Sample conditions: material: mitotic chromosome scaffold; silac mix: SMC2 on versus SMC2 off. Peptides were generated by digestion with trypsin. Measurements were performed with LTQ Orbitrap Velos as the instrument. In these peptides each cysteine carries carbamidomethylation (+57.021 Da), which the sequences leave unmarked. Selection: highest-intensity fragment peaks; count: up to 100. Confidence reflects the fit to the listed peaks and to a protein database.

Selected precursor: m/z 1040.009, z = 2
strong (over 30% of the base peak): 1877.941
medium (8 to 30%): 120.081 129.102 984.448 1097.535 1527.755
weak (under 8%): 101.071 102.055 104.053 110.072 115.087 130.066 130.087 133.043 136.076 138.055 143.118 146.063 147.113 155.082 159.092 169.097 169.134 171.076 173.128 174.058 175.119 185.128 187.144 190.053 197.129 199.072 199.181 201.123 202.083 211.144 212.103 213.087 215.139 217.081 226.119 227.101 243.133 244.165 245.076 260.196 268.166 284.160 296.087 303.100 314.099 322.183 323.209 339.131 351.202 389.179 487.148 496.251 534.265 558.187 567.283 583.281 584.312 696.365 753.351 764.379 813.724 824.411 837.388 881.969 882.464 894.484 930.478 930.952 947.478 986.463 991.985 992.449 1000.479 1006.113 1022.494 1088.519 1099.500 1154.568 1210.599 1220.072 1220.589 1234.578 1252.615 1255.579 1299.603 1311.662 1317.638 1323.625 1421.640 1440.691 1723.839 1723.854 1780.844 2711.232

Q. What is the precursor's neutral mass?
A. Take the m/z, subtract 1.00728, multiply what remains by 2, and you get 2078.003 Da.

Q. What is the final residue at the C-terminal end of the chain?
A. Arginine, i.e. R.

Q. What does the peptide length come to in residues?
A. Length: 19 residues.

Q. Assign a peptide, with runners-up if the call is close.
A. SNPGPVSETLLCQLSSYAR (confidence 0.99)

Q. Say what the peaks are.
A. {"imm(Q)": 101.07, "imm(E)": 102.06, "imm(C(cam))": 133.04, "imm(Y)": 136.08, "internal PG": 155.08, "internal PV-CO": 169.13, "internal LS-CO": 173.13, "y1": 175.12, "internal TL-CO": 187.14, "internal PV": 197.13, "internal SE-H2O": 199.07, "internal LS": 201.12, "b2": 202.08, "internal NP": 212.10, "internal TL": 215.14, "internal SE": 217.08, "internal PVS": 284.16, "b4-NH3": 339.13, "internal PGPV": 351.20, "y4": 496.25, "b6-H2O": 534.27, "y5": 583.28, "y6": 696.37, "y13^2": 764.38, "y7": 824.41, "y17-H2O^2": 930.48, "y17-NH3^2": 930.95, "y8": 984.45, "y9": 1097.54, "b12": 1255.58, "y11": 1311.66, "y12": 1440.69, "y13": 1527.76, "y15": 1723.85, "y17": 1877.94}

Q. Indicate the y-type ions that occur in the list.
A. y1, y4, y5, y6, y7, y8, y9, y11, y12, y13, y15 and y17.

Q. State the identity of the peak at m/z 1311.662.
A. The ion y11 accounts for m/z 1311.662: the last 11 residues (TLLCQLSSYAR), charge 1+.

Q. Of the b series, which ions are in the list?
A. b2 and b12.